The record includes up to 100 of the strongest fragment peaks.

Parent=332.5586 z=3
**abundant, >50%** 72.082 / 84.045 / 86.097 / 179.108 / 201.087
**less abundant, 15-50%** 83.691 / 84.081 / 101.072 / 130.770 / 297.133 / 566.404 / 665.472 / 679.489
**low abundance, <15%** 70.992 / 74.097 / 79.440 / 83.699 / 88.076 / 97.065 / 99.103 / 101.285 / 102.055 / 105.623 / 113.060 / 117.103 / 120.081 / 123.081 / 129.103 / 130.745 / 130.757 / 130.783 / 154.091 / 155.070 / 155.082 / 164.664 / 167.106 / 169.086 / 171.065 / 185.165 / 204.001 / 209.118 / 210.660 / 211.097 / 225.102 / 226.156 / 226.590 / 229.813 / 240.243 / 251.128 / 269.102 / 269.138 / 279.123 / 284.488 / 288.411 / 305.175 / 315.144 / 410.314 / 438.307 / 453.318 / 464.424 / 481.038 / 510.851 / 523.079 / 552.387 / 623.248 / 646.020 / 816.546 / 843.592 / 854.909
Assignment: KPKVIIVQA (confidence 85%); other (confidence 15%)
Formula: C47H86N12O11; Monoisotopic mass: 994.6539 Da; Matched intensity: 48%; Cleavages seen: 4 of 8; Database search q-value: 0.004; Precursor neutral mass: 994.654 Da; Residues whose order the peaks leave open: K1-P2, K3-V4, V7-A9
Marked peaks: 226.16 b2, 453.32 b4, 566.40 b5, 679.49 b6, 201.09 y2-NH3, 438.31 int(PKVI), 72.08 imm V, 84.05 imm Q-NH3, 84.08 imm K-NH3, 86.10 imm L/I, 101.07 imm Q

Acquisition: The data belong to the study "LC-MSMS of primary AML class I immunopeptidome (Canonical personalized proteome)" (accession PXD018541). The sample was prepared from Homo sapiens. About 98 million thawed leukemic blasts were snap-frozen. MHC class I peptides were immunopurified and analysed by label-free LC-MS/MS on a Q Exactive HF, mostly in two technical replicates per sample. The sample: material: leukemic blasts; clinical group: acute myeloid leukemia; extract: MHC class I peptides. Which protease was used? None; the peptides were measured undigested. The measurements were made on Q Exactive HF.